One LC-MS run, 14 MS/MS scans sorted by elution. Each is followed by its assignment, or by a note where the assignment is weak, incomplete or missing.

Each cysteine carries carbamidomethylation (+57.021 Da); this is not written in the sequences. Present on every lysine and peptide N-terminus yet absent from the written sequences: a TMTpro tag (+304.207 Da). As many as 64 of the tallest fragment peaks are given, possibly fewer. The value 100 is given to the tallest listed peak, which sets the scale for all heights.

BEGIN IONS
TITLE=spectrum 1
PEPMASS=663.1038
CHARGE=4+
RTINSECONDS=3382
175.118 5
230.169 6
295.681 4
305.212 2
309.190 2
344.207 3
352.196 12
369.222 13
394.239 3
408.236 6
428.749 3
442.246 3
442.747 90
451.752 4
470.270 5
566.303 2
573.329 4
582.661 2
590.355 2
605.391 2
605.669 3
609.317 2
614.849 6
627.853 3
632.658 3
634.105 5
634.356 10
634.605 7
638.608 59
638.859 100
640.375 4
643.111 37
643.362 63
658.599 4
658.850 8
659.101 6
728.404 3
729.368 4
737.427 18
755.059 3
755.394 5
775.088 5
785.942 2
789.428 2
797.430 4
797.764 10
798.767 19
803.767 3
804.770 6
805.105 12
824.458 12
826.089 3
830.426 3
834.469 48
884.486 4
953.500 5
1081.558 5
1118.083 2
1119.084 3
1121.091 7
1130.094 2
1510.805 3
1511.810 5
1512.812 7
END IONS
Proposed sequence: ERPQS[+79.9663]PGKQESPGITPPR
Est. probability: 0.99
Precursor mass error: -2.7 ppm
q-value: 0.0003
Residues the ladder does not order: E1-R2, G7-K8, G13-I14
Peak annotations: 175.118 = y1, 295.681 = b2^2, 305.212 = cleaved tag, 344.207 = b3^2, 352.196 = y3-NH3, 369.222 = y3, 408.236 = b4^2, 442.747 = b5-H3PO4^2, 470.270 = y4, 566.303 = b9^3, 573.329 = b2-NH3, 590.355 = b2, 609.317 = b10^3, 638.608 = prec-H3PO4^4, 638.859 = prec-H3PO4^4 iso1, 640.375 = y6, 658.599 = prec-H2O^4, 658.850 = prec-NH3^4, 659.101 = prec-NH3^4 iso1, 737.427 = y7, 785.942 = y12^2, 824.458 = y8, 834.469 = y13^2, 884.486 = b5-H3PO4, 953.500 = y9, 1081.558 = y10

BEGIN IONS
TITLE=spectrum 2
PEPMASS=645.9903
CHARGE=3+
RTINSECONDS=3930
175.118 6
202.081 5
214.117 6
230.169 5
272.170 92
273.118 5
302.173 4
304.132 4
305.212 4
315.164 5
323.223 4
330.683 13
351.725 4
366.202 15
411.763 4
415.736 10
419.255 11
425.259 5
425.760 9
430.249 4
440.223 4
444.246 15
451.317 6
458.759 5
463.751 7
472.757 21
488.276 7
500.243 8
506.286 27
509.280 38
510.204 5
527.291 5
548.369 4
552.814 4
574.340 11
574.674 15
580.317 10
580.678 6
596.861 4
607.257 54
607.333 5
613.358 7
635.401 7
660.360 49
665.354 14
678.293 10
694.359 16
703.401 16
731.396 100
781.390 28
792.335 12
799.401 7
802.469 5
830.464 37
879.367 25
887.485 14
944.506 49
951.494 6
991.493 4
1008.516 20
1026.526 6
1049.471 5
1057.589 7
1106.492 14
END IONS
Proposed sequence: NSPGAVGGLSNAPGT[+79.9663]PR
Est. probability: 0.99
Precursor mass error: -2.3 ppm
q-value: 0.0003
Residues the ladder does not order: P3-G4, G14-T15
Peak annotations: 175.118 = y1, 202.081 = int. SN, 214.117 = int. VGG, 272.170 = y2, 273.118 = int. SNA, 304.132 = y5^2, 305.212 = cleaved tag, 315.164 = int. LSN, 419.255 = b1, 488.276 = b2-H2O, 506.286 = b2, 509.280 = y5-H3PO4, 510.204 = y4, 580.317 = y6-H3PO4, 607.257 = y5, 660.360 = b4, 678.293 = y6, 694.359 = y7-H3PO4, 703.401 = a5, 731.396 = b5, 781.390 = y8-H3PO4, 792.335 = y7, 802.469 = a6, 830.464 = b6, 879.367 = y8, 887.485 = b7, 944.506 = b8, 951.494 = y10-H3PO4, 1008.516 = y11-H3PO4, 1049.471 = y10, 1057.589 = b9, 1106.492 = y11

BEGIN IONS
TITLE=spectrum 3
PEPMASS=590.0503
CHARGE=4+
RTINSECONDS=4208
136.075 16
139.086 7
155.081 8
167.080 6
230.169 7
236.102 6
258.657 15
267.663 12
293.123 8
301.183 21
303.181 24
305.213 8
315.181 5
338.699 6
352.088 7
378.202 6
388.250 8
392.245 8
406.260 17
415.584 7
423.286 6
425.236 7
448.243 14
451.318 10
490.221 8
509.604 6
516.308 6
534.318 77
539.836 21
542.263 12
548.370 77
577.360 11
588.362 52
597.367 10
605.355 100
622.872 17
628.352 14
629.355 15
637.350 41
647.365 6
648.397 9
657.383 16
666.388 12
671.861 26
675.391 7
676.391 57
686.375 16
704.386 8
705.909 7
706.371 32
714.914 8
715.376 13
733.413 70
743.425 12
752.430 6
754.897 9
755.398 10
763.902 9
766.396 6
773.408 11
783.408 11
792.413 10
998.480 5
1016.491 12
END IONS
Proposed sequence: TQAAGPSS[+79.9663]PPRPPT[+79.9663]PK
Est. probability: 0.98
Precursor mass error: -5.0 ppm
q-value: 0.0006
Residues the ladder does not order: P6-S8, P9-T14
Peak annotations: 155.081 = int. GP, 305.213 = cleaved tag, 352.088 = int. PSS[+79.9663], 406.260 = b1, 425.236 = y8^3, 451.318 = y1, 516.308 = b2-H2O, 534.318 = b2, 539.836 = y7-H3PO4^2, 542.263 = y11^3, 548.370 = y2, 577.360 = a3, 588.362 = y8-H3PO4^2, 605.355 = b3, 637.350 = y8^2, 648.397 = a4, 671.861 = y9-H3PO4^2, 676.391 = b4, 715.376 = y10-H3PO4^2, 733.413 = b5, 763.902 = y11-H3PO4^2, 792.413 = y12-H3PO4^2

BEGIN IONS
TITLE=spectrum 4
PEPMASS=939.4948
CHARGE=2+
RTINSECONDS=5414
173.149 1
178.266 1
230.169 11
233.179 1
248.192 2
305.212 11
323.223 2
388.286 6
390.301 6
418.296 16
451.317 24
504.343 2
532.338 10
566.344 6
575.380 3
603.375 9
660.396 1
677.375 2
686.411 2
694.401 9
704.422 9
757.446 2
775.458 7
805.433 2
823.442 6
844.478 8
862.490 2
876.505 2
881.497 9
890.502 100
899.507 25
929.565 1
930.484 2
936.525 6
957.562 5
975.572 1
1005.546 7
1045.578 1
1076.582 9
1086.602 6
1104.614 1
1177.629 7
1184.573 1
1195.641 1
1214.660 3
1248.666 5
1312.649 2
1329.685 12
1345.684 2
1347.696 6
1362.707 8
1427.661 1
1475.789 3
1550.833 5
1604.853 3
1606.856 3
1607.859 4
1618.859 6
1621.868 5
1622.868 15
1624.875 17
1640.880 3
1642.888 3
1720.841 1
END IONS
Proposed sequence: LNATAS[+79.9663]LEQDK
Est. probability: 0.99
Precursor mass error: -2.2 ppm
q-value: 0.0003
Residues the ladder does not order: none
Peak annotations: 305.212 = cleaved tag, 390.301 = a1, 418.296 = b1, 451.317 = y1, 504.343 = a2, 532.338 = b2, 566.344 = y2, 575.380 = a3, 603.375 = b3, 677.375 = y3-NH3, 686.411 = b4-H2O, 694.401 = y3, 704.422 = b4, 757.446 = b5-H2O, 775.458 = b5, 805.433 = y4-H2O, 823.442 = y4, 844.478 = b6-H3PO4, 890.502 = prec-H3PO4^2, 930.484 = prec-H2O^2, 936.525 = y5, 957.562 = b7-H3PO4, 1005.546 = y6-H3PO4, 1076.582 = y7-H3PO4, 1086.602 = b8-H3PO4, 1177.629 = y8-H3PO4, 1184.573 = b8, 1214.660 = b9-H3PO4, 1248.666 = y9-H3PO4, 1312.649 = b9, 1329.685 = b10-H3PO4, 1362.707 = y10-H3PO4, 1427.661 = b10

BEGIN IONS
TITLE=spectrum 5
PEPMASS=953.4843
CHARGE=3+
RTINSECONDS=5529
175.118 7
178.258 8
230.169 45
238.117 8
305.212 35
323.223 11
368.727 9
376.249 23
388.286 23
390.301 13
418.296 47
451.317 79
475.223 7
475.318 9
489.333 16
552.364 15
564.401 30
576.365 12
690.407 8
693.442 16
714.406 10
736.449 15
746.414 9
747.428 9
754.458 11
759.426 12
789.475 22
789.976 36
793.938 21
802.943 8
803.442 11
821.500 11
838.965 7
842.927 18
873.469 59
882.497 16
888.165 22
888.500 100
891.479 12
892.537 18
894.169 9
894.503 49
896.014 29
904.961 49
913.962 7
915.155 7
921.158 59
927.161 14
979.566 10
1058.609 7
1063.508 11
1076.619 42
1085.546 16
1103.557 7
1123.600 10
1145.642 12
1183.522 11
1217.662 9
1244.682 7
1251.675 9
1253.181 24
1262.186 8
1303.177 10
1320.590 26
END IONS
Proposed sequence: LGTGGGGS[+79.9663]PDKS[+79.9663]PSAQELK
Est. probability: 0.90
Precursor mass error: -4.7 ppm
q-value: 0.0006
Residues the ladder does not order: G7-D10, K11-S12
Peak annotations: 305.212 = cleaved tag, 390.301 = a1, 418.296 = b1, 451.317 = y1, 475.318 = b2, 564.401 = y2, 576.365 = b3, 690.407 = b5, 693.442 = y3, 747.428 = b6, 759.426 = b11-H3PO4^2, 789.475 = y9-H3PO4^2, 789.976 = y9-H3PO4^2 iso1, 821.500 = y4, 842.927 = b12-H3PO4^2, 873.469 = b8-H3PO4, 892.537 = y5, 979.566 = y6, 1058.609 = y7-H2O, 1076.619 = y7, 1085.546 = b10-H3PO4, 1145.642 = y8-H3PO4, 1183.522 = b10

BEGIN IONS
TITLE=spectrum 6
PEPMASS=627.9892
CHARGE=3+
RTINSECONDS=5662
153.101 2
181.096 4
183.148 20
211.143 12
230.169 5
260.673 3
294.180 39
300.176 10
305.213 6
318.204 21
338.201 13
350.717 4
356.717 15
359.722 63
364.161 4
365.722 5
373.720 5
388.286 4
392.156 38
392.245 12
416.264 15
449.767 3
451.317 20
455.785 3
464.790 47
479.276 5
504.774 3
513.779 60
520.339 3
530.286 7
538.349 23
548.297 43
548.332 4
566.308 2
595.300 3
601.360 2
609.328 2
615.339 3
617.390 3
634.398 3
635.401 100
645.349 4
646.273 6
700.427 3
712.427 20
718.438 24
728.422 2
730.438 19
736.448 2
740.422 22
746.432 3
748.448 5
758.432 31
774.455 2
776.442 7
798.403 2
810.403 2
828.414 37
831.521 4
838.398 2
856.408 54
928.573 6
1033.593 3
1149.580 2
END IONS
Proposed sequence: SSS[+79.9663]PIPLT[+79.9663]PSK
Est. probability: 0.98
Precursor mass error: -4.7 ppm
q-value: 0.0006
Residues the ladder does not order: P4-I5, P6-T8
Peak annotations: 183.148 = int. PI-CO, 211.143 = int. PI, 260.673 = y2-H2O^2, 305.213 = cleaved tag, 318.204 = y3^2, 359.722 = y4-H3PO4^2, 392.156 = int. PLT[+79.9663], 392.245 = b1, 416.264 = y5-H3PO4^2, 451.317 = y1, 464.790 = y6-H3PO4^2, 479.276 = b2, 504.774 = y6-H2O^2, 513.779 = y6^2, 520.339 = y2-H2O, 538.349 = y2, 548.297 = b3-H3PO4, 617.390 = y3-H2O, 635.401 = y3, 645.349 = b4-H3PO4, 646.273 = b3, 718.438 = y4-H3PO4, 758.432 = b5-H3PO4, 798.403 = y4-H2O, 828.414 = a5, 831.521 = y5-H3PO4, 838.398 = b5-H2O, 856.408 = b5, 928.573 = y6-H3PO4, 1149.580 = b8-H3PO4

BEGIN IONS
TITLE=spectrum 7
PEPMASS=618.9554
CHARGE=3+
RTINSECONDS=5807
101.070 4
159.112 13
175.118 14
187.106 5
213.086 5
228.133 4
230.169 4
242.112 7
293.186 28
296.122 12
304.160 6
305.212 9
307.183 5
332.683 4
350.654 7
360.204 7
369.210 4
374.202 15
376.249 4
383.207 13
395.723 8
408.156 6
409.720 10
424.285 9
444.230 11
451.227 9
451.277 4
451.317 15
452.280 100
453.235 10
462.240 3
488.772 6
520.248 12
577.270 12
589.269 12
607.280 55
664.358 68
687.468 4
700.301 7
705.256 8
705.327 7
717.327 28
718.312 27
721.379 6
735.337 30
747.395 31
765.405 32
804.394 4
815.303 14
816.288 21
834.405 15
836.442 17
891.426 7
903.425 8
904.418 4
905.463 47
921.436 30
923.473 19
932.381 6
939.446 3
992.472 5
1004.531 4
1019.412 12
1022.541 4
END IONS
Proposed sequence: FPDTASVQSS[+79.9663]FER
Est. probability: 0.98
Precursor mass error: -4.2 ppm
Residues the ladder does not order: P2-D3, S9-S10
Peak annotations: 101.070 = imm. Q, 159.112 = int. SV-CO, 175.118 = y1, 187.106 = int. SV, 213.086 = int. PD, 228.133 = int. VQ, 304.160 = y2, 305.212 = cleaved tag, 408.156 = y6-H2O^2, 424.285 = a1, 451.227 = y3, 452.280 = b1, 520.248 = y4-H3PO4, 607.280 = y5-H3PO4, 664.358 = b3, 705.256 = y5, 735.337 = y6-H3PO4, 747.395 = b4-H2O, 765.405 = b4, 815.303 = y6-H2O, 816.288 = y6-NH3, 834.405 = y7-H3PO4, 836.442 = b5, 905.463 = b6-H2O, 921.436 = y8-H3PO4, 923.473 = b6, 932.381 = y7, 992.472 = y9-H3PO4, 1004.531 = b7-H2O, 1019.412 = y8, 1022.541 = b7

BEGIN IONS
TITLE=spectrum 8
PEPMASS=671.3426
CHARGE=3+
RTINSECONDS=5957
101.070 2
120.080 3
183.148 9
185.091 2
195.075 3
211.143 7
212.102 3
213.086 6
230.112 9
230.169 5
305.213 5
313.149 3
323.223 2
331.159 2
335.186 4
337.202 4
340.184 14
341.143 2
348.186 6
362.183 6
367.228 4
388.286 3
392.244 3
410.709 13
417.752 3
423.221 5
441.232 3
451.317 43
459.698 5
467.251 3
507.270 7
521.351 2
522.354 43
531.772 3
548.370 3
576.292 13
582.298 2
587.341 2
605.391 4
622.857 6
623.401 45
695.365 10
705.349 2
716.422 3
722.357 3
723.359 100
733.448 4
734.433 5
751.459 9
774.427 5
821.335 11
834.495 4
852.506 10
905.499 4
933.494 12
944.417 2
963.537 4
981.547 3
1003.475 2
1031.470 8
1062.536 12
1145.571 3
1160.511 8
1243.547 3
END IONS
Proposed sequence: SDS[+79.9663]FPLETQTAK
Est. probability: 0.99
Precursor mass error: -5.0 ppm
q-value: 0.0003
Residues the ladder does not order: S3-F4, P5-L6
Peak annotations: 101.070 = imm. Q, 120.080 = imm. F, 183.148 = int. PL-CO, 211.143 = int. PL, 212.102 = int. TQ-H2O, 230.112 = int. TQ, 305.213 = cleaved tag, 313.149 = int. TQT-H2O, 331.159 = int. TQT, 340.184 = int. PLE, 367.228 = y4-H2O^2, 392.244 = b1, 417.752 = y5-H2O^2, 441.232 = int. PLET, 451.317 = y1, 507.270 = b2, 522.354 = y2, 576.292 = b3-H3PO4, 587.341 = y8-H2O^2, 605.391 = y3-H2O, 623.401 = y3, 723.359 = b4-H3PO4, 733.448 = y4-H2O, 734.433 = y4-NH3, 751.459 = y4, 821.335 = b4, 834.495 = y5-H2O, 852.506 = y5, 933.494 = b6-H3PO4, 963.537 = y6-H2O, 981.547 = y6, 1003.475 = a6, 1031.470 = b6, 1062.536 = b7-H3PO4, 1160.511 = b7, 1243.547 = b8-H2O

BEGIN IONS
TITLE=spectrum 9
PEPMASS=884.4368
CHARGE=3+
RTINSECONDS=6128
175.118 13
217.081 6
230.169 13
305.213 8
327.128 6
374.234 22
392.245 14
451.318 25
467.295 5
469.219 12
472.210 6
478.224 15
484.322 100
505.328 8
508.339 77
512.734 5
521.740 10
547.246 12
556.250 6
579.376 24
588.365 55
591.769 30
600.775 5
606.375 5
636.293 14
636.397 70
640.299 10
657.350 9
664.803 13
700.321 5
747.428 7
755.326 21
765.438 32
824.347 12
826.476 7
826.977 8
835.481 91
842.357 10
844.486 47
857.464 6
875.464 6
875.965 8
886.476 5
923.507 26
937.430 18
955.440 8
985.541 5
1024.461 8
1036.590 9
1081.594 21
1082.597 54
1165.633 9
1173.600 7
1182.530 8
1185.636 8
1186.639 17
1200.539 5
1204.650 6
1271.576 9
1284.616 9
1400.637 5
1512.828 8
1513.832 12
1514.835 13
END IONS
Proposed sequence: S[+79.9663]PADSLSSAAGASELSAEGAGK
Est. probability: 0.95
Precursor mass error: -3.7 ppm
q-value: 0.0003
Residues the ladder does not order: P2-A3, S7-A9, G11-S13, S16-A17
Peak annotations: 305.213 = cleaved tag, 451.318 = y1, 472.210 = b1, 508.339 = y2, 579.376 = y3, 636.397 = y4, 640.299 = b3, 657.350 = b4-H3PO4, 747.428 = y5-H2O, 755.326 = b4, 765.438 = y5, 824.347 = b5-H2O, 842.357 = b5, 857.464 = b6-H3PO4, 923.507 = y7, 937.430 = b6-H2O, 955.440 = b6, 1024.461 = b7-H2O, 1036.590 = y8, 1165.633 = y9, 1173.600 = b10-H3PO4, 1182.530 = b9-H2O, 1200.539 = b9, 1271.576 = b10

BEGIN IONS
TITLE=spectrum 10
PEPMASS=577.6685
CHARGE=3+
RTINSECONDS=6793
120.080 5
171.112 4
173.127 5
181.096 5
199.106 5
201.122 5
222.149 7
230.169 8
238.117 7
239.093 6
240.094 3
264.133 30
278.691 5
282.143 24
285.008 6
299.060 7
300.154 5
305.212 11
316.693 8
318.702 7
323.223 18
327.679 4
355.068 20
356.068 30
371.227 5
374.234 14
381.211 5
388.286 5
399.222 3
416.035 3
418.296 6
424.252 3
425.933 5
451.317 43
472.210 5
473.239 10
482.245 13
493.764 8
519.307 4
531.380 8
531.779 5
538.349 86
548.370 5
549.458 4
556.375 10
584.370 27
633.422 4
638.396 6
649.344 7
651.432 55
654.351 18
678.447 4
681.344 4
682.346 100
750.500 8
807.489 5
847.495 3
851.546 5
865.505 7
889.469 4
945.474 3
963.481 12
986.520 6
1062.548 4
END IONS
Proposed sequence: S[+79.9663]PLPTTVLSK
Est. probability: 0.99
Precursor mass error: -2.3 ppm
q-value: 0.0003
Residues the ladder does not order: P2-L3, P4-T5
Peak annotations: 171.112 = int. PT-CO, 173.127 = int. TV-CO, 181.096 = int. PT-H2O, 199.106 = int. PT, 201.122 = int. TV, 282.143 = int. PTT-H2O, 300.154 = int. PTT, 305.212 = cleaved tag, 399.222 = int. PTTV, 451.317 = y1, 472.210 = b1, 538.349 = y2, 584.370 = b3-H3PO4, 633.422 = y3-H2O, 651.432 = y3, 654.351 = a3, 682.346 = b3, 750.500 = y4, 851.546 = y5, 963.481 = b6-H2O, 1062.548 = b7-H2O

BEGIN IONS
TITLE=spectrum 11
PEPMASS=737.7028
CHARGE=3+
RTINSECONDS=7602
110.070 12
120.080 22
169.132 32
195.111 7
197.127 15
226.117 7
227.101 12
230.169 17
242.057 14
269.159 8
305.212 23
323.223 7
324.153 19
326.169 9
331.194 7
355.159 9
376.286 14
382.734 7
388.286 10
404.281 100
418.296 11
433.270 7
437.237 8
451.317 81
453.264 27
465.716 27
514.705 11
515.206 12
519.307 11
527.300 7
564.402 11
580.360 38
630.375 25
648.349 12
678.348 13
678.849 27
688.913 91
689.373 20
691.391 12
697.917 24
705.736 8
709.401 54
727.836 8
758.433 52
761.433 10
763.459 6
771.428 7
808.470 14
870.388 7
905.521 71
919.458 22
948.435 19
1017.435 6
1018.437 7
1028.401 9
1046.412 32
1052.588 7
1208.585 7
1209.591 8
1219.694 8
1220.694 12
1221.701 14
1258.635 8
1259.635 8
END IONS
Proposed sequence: VPEQPPELPQLDS[+79.9663]QHL
Est. probability: 0.75
Peak annotations: 110.070 = imm. H, 269.159 = y2, 305.212 = cleaved tag, 324.153 = int. PPE, 355.159 = int. PEQ, 376.286 = a1, 404.281 = b1, 437.237 = int. PPEL, 630.375 = b3, 678.348 = y12-H3PO4^2, 758.433 = b4, 919.458 = y8-H3PO4, 1017.435 = y8, 1018.437 = y8 iso1, 1258.635 = y11-H3PO4, 1259.635 = y11-H3PO4 iso1

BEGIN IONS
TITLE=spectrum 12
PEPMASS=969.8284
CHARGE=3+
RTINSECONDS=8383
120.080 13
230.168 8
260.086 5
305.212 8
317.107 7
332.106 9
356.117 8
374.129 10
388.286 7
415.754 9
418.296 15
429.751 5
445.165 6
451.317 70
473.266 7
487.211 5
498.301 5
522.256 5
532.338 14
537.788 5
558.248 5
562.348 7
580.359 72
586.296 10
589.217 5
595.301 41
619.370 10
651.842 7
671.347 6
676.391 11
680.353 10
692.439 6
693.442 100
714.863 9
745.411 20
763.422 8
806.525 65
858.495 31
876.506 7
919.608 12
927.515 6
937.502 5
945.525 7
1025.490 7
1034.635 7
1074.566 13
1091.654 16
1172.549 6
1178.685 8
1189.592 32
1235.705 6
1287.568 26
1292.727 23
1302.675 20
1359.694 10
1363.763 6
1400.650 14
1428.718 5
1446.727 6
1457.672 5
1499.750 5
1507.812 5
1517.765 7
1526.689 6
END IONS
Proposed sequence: LNSGSLS[+79.9663]EDLGSAGGSGDIILEK
Est. probability: 0.60
Close rivals: LNSGS[+79.9663]LSEDLGSAGGSGDIILEK (0.35)
Peak annotations (top candidate): 260.086 = int. SGD, 305.212 = cleaved tag, 317.107 = int. GSGD, 418.296 = b1, 451.317 = y1, 532.338 = b2, 562.348 = y2-H2O, 580.359 = y2, 619.370 = b3, 676.391 = b4, 693.442 = y3, 745.411 = b5-H2O, 763.422 = b5, 806.525 = y4, 858.495 = b6-H2O, 876.506 = b6, 919.608 = y5, 945.525 = b7-H3PO4, 1025.490 = b7-H2O, 1034.635 = y6, 1074.566 = b8-H3PO4, 1091.654 = y7, 1172.549 = b8, 1178.685 = y8, 1189.592 = b9-H3PO4, 1235.705 = y9, 1287.568 = b9, 1292.727 = y10, 1302.675 = b10-H3PO4, 1359.694 = b11-H3PO4, 1363.763 = y11, 1400.650 = b10, 1446.727 = b12-H3PO4, 1457.672 = b11, 1507.812 = y13, 1517.765 = b13-H3PO4, 1526.689 = b12-H2O

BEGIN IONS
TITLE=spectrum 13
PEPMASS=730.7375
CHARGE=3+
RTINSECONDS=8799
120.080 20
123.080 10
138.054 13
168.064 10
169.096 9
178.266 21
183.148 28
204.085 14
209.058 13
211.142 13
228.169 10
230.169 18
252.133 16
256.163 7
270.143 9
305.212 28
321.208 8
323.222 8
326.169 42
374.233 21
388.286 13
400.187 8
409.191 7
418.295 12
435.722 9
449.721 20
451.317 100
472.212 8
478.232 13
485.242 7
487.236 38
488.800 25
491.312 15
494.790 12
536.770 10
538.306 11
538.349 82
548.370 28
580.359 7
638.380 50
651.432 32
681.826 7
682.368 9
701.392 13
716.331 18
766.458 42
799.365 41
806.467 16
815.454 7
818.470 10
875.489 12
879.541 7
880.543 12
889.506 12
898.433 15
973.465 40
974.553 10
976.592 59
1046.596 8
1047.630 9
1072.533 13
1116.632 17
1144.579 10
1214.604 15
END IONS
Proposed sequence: S[+79.9663]PFTVGVAAPLDLSK
Est. probability: 0.99
Precursor mass error: -4.0 ppm
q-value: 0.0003
Residues the ladder does not order: P2-F3, T4-G6
Peak annotations: 120.080 = imm. F, 169.096 = int. AP, 183.148 = int. PL-CO, 211.142 = int. PL, 256.163 = int. VGV, 305.212 = cleaved tag, 326.169 = int. PLD, 451.317 = y1, 472.212 = b1, 488.800 = y6^2, 538.349 = y2, 651.432 = y3, 716.331 = b3, 766.458 = y4, 799.365 = b4-H2O, 818.470 = b5-H3PO4, 875.489 = b6-H3PO4, 879.541 = y5, 898.433 = b5-H2O, 973.465 = b6, 974.553 = b7-H3PO4, 976.592 = y6, 1047.630 = y7, 1072.533 = b7, 1116.632 = b9-H3PO4, 1214.604 = b9

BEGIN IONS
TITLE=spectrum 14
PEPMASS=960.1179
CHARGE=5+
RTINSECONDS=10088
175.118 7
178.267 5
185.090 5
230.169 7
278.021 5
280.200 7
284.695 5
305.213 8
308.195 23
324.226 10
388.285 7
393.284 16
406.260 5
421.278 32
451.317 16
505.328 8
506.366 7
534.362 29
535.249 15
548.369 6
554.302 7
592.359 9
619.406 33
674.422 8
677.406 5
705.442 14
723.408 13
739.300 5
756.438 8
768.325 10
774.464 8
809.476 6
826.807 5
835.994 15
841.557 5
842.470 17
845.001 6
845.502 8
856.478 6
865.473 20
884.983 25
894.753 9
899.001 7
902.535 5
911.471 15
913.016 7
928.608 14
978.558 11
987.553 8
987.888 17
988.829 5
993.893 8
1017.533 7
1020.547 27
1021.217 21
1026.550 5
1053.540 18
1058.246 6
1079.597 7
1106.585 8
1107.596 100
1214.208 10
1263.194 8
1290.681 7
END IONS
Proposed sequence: TVSLCLEPPLIIPPSS[+79.9663]PSPPLPTHIPPEPPRS[+79.9663]PLVPAK
Est. probability: 0.40
Close rivals: TVSLCLEPPLIIPPSSPS[+79.9663]PPLPTHIPPEPPRS[+79.9663]PLVPAK (0.35); TVSLCLEPPLIIPPS[+79.9663]SPSPPLPTHIPPEPPRS[+79.9663]PLVPAK (0.10)
Peak annotations (top candidate): 185.090 = int. PS, 305.213 = cleaved tag, 308.195 = int. PPL, 324.226 = int. PLI, 406.260 = b1, 421.278 = int. PPLI, 451.317 = y1, 505.328 = b2, 534.362 = int. PPLII, 592.359 = b3, 619.406 = y3, 674.422 = y10-H3PO4^2, 705.442 = b4, 723.408 = y10^2, 835.994 = y13-H3PO4^2, 865.473 = b5, 884.983 = y13^2, 928.608 = y6, 978.558 = b6, 1079.597 = a7, 1107.596 = b7

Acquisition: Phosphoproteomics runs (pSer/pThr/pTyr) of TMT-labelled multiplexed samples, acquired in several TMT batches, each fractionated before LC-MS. Conditions of this sample: fraction: 6. Digestion: trypsin. For these spectra the fragmentation method was HCD.